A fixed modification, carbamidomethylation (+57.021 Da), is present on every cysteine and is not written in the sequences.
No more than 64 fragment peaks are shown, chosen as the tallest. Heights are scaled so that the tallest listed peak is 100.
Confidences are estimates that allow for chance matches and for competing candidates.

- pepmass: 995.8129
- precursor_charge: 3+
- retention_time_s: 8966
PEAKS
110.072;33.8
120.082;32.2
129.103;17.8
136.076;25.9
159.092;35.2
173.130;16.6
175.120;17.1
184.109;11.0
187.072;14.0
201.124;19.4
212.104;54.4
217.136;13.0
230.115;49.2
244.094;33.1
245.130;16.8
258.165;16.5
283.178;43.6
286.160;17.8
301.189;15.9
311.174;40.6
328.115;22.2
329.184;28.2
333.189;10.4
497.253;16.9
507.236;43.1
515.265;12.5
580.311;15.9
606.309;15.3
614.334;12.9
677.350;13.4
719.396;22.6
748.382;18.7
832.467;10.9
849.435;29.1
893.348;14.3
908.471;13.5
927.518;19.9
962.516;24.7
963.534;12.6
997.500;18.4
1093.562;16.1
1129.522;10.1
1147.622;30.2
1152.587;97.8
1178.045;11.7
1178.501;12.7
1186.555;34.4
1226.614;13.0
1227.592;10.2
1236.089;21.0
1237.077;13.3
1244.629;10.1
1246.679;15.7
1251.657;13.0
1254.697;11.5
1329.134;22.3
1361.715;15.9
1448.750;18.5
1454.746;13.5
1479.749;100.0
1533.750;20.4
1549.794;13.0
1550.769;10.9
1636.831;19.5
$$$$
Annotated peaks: 175.120 -> y1 +R, 908.471 -> y10, 1152.587 -> y12 +PF, 1251.657 -> y13 +V, 1479.749 -> y15 +PM, 1129.522 -> y21++, 1186.555 -> y22++ +N, 1236.089 -> y23++ +V, 1329.134 -> y24++ +W, 230.115 -> b3 +AGT, 329.184 -> b4 +V, 515.265 -> b5 +W, 614.334 -> b6 +V, 1178.045 -> y22-NH3++, 212.104 -> b3-H2O, 311.174 -> b4-H2O, 497.253 -> b5-H2O, 301.189 -> a4, 173.130 -> TV-CO internal, 201.124 -> TV internal, 217.136 -> PF-CO internal, 245.130 -> PF internal, 110.072 -> imm H, 120.082 -> imm F, 136.076 -> imm Y, 159.092 -> imm W
Call: AGTVWVNTYN(+0.98)DFHPMVPFGGFSASGIGR (leaning, 75%); or AGTVWVN(+0.98)TYNDFHPMVPFGGFSASGIGR (doubtful, 5%)
The fragments leave the site open.

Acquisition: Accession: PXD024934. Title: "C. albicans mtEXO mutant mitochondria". The biological material was derived from Candida albicans. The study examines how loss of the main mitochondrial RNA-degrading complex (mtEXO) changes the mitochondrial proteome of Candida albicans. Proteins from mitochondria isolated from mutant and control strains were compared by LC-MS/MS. Digestion protease: trypsin. Instrument: LTQ Orbitrap Elite (fragmentation by HCD).